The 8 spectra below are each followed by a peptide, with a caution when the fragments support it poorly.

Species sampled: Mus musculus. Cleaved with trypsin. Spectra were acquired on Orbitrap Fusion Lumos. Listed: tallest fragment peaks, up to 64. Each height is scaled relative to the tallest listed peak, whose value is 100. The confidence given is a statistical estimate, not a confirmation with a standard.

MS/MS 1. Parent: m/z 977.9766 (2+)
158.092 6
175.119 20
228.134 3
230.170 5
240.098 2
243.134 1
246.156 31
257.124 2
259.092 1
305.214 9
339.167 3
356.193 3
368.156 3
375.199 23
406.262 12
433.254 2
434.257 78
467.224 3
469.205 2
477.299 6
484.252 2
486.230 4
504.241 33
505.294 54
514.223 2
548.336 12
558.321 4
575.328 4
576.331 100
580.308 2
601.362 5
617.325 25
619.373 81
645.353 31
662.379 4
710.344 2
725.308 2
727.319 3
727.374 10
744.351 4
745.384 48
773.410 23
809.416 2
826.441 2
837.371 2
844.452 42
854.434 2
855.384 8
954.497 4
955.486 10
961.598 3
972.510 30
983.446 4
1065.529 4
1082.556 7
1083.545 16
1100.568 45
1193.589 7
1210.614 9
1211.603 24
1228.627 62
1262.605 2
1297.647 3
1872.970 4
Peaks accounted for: 175.119 -> y1 +R, 246.156 -> y2 +A, 375.199 -> y3 +E, 504.241 -> y4 +E, 617.325 -> y5 +I, 745.384 -> y6 +Q, 844.452 -> y7 +V, 972.510 -> y8 +Q, 1100.568 -> y9 +Q, 1228.627 -> y10 +Q, 434.257 -> b1 +[+304.2071]-E, 505.294 -> b2 +A, 576.331 -> b3 +A, 727.319 -> b4 +C[+47.9847], 855.384 -> b5 +Q, 983.446 -> b6 +Q, 158.092 -> y1-17, 486.230 -> y4-18, 727.374 -> y6-18, 826.441 -> y7-18, 954.497 -> y8-18, 955.486 -> y8-17, 1082.556 -> y9-18, 1083.545 -> y9-17, 1210.614 -> y10-18, 1211.603 -> y10-17, 558.321 -> b3-18, 837.371 -> b5-18, 406.262 -> a1, 477.299 -> a2, 548.336 -> a3, 228.134 -> int(QV), 243.134 -> int(IE), 257.124 -> int(QQ), 259.092 -> int(EE), 356.193 -> int(QQV), 484.252 -> int(QQQV), 305.214 -> tag ion
Best hit: [+304.2071]-EAAC[+47.9847]QQQVQIEEAR [0.40]

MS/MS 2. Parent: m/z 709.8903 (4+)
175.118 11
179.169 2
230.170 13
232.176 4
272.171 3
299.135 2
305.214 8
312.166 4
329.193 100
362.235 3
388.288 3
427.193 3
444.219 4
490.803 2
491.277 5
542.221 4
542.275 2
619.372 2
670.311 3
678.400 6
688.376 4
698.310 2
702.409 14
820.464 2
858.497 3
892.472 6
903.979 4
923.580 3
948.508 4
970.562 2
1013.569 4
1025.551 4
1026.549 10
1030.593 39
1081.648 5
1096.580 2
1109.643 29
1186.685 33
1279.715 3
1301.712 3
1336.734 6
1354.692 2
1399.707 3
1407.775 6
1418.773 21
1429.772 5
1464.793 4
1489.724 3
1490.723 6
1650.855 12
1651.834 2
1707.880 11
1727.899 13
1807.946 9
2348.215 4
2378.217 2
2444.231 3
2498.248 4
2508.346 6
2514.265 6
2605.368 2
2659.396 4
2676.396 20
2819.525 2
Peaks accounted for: 175.118 -> y1 +R, 272.171 -> y2 +P, 329.193 -> y3 +G, 444.219 -> y4 +D, 1030.593 -> y7 +PGK[+304.2071], 1186.685 -> y9 +GV, 1301.712 -> y10 +D, 1429.772 -> y12 +GA, 1727.899 -> y16, 362.235 -> b1 +[+304.2071]-G, 491.277 -> b2 +E, 923.580 -> b3 +K[+304.2071], 490.803 -> b4^2 +G, 1109.643 -> b5 +E, 1279.715 -> b7 +P[+15.9949]G, 1336.734 -> b8 +G, 1407.775 -> b9 +A, 1464.793 -> b10 +G, 1650.855 -> b12 +AD, 1707.880 -> b13 +G, 903.979 -> b14^2 +V, 2508.346 -> b18, 312.166 -> y3-17, 427.193 -> y4-17, 1013.569 -> y7-17, 1081.648 -> a5, 1418.773 -> parent^2, 299.135 -> int(P[+15.9949]GGA), 619.372 -> int(EK[+304.2071]G), 702.409 -> int(PGK[+304.2071]D), 305.214 -> tag ion
Best hit: [+304.2071]-GEK[+304.2071]GEP[+15.9949]GGAGADGVPGK[+304.2071]DGPR [0.75]

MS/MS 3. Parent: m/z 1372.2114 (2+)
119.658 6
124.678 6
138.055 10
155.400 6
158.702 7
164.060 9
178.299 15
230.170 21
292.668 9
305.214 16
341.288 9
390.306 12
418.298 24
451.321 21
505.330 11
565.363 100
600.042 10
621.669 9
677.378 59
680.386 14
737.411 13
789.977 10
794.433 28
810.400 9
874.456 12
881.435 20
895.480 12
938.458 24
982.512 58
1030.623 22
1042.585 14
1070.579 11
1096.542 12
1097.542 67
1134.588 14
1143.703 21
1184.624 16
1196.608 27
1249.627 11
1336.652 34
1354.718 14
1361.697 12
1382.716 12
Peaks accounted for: 451.321 -> y1 +K[+304.2071], 565.363 -> y3 +GG, 680.386 -> y4 +N[+0.9840], 737.411 -> y5 +G, 794.433 -> y6 +G, 895.480 -> y7 +T, 982.512 -> y8 +S, 418.298 -> b1 +[+304.2071]-L, 505.330 -> b2 +S, 677.378 -> b4 +GD, 881.435 -> b6 +GM[+15.9949], 938.458 -> b7 +G, 1134.588 -> b9 +PV, 1361.697 -> b11 +NI, 874.456 -> b7-64, 1070.579 -> b9-64, 1184.624 -> b10-64, 390.306 -> a1, 305.214 -> tag ion
Best hit: [+304.2071]-LSGDGM[+15.9949]GPVNISVVNSTGGN[+0.9840]GGK[+304.2071] picked at isotope +1 [0.80]

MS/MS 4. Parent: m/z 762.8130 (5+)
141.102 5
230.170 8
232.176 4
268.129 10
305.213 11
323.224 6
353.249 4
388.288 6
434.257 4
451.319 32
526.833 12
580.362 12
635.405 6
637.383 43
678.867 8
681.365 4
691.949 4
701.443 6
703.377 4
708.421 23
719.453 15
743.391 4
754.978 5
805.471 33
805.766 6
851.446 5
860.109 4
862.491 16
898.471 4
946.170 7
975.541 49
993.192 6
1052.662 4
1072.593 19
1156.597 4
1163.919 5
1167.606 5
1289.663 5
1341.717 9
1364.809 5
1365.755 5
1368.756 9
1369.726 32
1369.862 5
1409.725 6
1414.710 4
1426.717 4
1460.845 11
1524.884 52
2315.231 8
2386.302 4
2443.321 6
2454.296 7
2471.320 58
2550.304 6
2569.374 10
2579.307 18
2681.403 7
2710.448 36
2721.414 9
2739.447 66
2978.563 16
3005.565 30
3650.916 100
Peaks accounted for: 451.319 -> y1 +K[+304.2071], 580.362 -> y2 +E, 637.383 -> y3 +G, 708.421 -> y4 +A, 805.471 -> y5 +P, 862.491 -> y6 +G, 975.541 -> y7 +P[+15.9949], 1072.593 -> y8 +P, 1167.606 -> y22^2, 434.257 -> b1 +[+304.2071]-E, 2315.231 -> b18, 2471.320 -> b20 +VG, 2681.403 -> b22 +PP[+15.9949], 1369.726 -> b23^2 +G, 3005.565 -> b26 +PP[+15.9949]G, 2454.296 -> b20-17, 2721.414 -> b23-17, 1409.725 -> b24-17^2, 2443.321 -> a20, 268.129 -> int(GPP[+15.9949]), 305.213 -> tag ion
Best hit: [+304.2071]-EGGK[+304.2071]GPRGETGPAGRP[+15.9949]GEVGPP[+15.9949]GPP[+15.9949]GPAGEK[+304.2071] [0.35]

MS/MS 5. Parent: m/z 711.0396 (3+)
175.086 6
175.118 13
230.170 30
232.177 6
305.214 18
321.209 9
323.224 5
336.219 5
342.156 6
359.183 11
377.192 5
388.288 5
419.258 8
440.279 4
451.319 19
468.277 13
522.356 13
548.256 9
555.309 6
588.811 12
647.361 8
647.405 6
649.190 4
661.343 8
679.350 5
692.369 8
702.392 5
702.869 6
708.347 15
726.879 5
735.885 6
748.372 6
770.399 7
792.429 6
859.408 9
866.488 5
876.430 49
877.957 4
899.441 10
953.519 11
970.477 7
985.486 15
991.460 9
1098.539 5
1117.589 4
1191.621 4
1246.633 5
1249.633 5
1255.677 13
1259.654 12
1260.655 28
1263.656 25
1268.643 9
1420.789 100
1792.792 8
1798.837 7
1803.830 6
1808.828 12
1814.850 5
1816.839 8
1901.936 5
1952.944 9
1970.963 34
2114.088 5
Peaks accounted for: 175.118 -> y1 +R, 377.192 -> y2 +W[+15.9949], 548.256 -> y4 +GN, 661.343 -> y5 +L, 748.372 -> y6 +S, 876.430 -> y7 +Q, 991.460 -> y8 +D, 419.258 -> b1 +[+304.2071]-N, 708.347 -> b4 +SSD, 1255.677 -> b6 +K[+304.2071]D, 692.369 -> b7^2 +Q, 735.885 -> b8^2 +S, 792.429 -> b9^2 +L, 877.957 -> b11^2 +GN, 359.183 -> y2-18, 859.408 -> y7-17, 726.879 -> b8-18^2, 970.477 -> b12-17^2, 305.214 -> tag ion
Best hit: [+304.2071]-NSSDK[+304.2071]DQSLGNW[+15.9949]R [0.90]

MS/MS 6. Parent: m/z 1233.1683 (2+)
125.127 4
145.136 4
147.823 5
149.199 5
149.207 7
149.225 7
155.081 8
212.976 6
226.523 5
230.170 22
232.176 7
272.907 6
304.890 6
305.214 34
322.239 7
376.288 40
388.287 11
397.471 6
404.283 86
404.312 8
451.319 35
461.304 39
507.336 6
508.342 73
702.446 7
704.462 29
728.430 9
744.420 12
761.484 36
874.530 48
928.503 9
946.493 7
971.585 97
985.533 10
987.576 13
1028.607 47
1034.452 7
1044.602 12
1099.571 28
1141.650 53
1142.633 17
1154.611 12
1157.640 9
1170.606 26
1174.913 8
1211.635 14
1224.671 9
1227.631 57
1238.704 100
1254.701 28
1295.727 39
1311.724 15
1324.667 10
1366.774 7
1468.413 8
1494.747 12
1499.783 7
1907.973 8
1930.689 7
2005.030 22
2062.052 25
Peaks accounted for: 451.319 -> y1 +K[+304.2071], 508.342 -> y2 +G, 704.462 -> y4 +PV, 761.484 -> y5 +G, 874.530 -> y6 +P[+15.9949], 971.585 -> y7 +P, 1028.607 -> y8 +G, 1141.650 -> y9 +P[+15.9949], 1238.704 -> y10 +P, 1295.727 -> y11 +G, 1366.774 -> y12 +A, 946.493 -> y18^2, 2005.030 -> y19 +P[+15.9949], 2062.052 -> y20 +G, 404.283 -> b1 +[+304.2071]-V, 461.304 -> b2 +G, 744.420 -> b5 +P[+15.9949]P[+15.9949]G, 928.503 -> b7 +PS, 985.533 -> b8 +G, 1099.571 -> b9 +N, 1170.606 -> b10 +A, 1227.631 -> b11 +G, 1494.747 -> b14 +PP[+15.9949]G, 376.288 -> a1, 155.081 -> int(GP), 305.214 -> tag ion
Best hit: [+304.2071]-VGP[+15.9949]P[+15.9949]GPSGNAGPP[+15.9949]GPP[+15.9949]GPVGK[+304.2071] [0.65] / [+304.2071]-VGPP[+15.9949]GP[+15.9949]SGNAGPP[+15.9949]GPP[+15.9949]GPVGK[+304.2071] [0.10]

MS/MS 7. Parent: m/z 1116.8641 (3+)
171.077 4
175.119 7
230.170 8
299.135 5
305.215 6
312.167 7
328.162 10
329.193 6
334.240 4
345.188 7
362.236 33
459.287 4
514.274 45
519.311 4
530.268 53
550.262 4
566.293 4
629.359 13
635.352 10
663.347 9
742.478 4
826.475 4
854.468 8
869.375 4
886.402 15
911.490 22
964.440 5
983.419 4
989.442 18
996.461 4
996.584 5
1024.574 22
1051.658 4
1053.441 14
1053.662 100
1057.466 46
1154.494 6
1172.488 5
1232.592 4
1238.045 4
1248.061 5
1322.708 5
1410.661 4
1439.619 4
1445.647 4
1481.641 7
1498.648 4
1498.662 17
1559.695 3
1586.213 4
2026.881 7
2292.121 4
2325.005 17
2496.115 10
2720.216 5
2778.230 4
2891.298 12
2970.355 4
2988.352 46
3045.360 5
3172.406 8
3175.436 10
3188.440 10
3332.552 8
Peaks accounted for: 175.119 -> y1 +R, 345.188 -> y3 +P[+15.9949]G, 530.268 -> y5 +GQ, 886.402 -> y9, 1057.466 -> y11 +GN, 1172.488 -> y12 +D, 1498.662 -> y15 +P[+15.9949]GR, 2026.881 -> y21, 2325.005 -> y24 +P[+15.9949]GQ, 1248.061 -> y26^2 +GL, 2720.216 -> y28 +PQ, 1445.647 -> y30^2 +P[+15.9949]G, 362.236 -> b1 +[+304.2071]-G, 459.287 -> b2 +P, 629.359 -> b4 +P[+15.9949]G, 854.468 -> b6 +PQ, 911.490 -> b7 +G, 1024.574 -> b8 +L, 1322.708 -> b11 +P[+15.9949]GQ, 2292.121 -> b21, 328.162 -> y3-17, 869.375 -> y9-17, 983.419 -> y10-17, 1481.641 -> y15-17, 334.240 -> a1, 826.475 -> a6, 996.584 -> a8, 171.077 -> int(P[+15.9949]G), 299.135 -> int(P[+15.9949]GQ), 550.262 -> int(PP[+15.9949]GPQG), 566.293 -> int(P[+15.9949]GPQGL), 305.215 -> tag ion
Best hit: [+304.2071]-GPP[+15.9949]GPQGLP[+15.9949]GQP[+15.9949]GTAGEP[+15.9949]GRDGNPGSDGQP[+15.9949]GR [0.20] / [+304.2071]-GPP[+15.9949]GPQGLP[+15.9949]GQP[+15.9949]GTAGEP[+15.9949]GRDGNP[+15.9949]GSDGQPGR [0.20]

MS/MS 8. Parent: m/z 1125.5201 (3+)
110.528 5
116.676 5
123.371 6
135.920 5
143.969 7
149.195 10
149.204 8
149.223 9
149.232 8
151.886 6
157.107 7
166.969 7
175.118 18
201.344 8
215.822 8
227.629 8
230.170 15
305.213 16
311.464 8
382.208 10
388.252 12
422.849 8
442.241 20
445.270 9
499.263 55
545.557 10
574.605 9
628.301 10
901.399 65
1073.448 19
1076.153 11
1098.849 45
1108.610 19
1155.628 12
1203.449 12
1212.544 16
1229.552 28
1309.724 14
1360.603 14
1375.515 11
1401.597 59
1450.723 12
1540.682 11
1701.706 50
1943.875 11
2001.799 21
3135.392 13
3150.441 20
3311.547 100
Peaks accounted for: 175.118 -> y1 +R, 442.241 -> y4 +PP[+15.9949]G, 499.263 -> y5 +G, 628.301 -> y6 +E, 901.399 -> y9 +SGE, 1073.448 -> y11 +GD, 1229.552 -> y12 +R, 1401.597 -> y14 +GD, 1701.706 -> y17 +GQD, 2001.799 -> y20 +GQD, 157.107 -> y1-18, 445.270 -> b2-64, 305.213 -> tag ion
Best hit: [+304.2071]-M[+15.9949]GFP[+15.9949]GK[+304.2071]DGQDGQDGDRGDSGEEGPP[+15.9949]GR [0.35]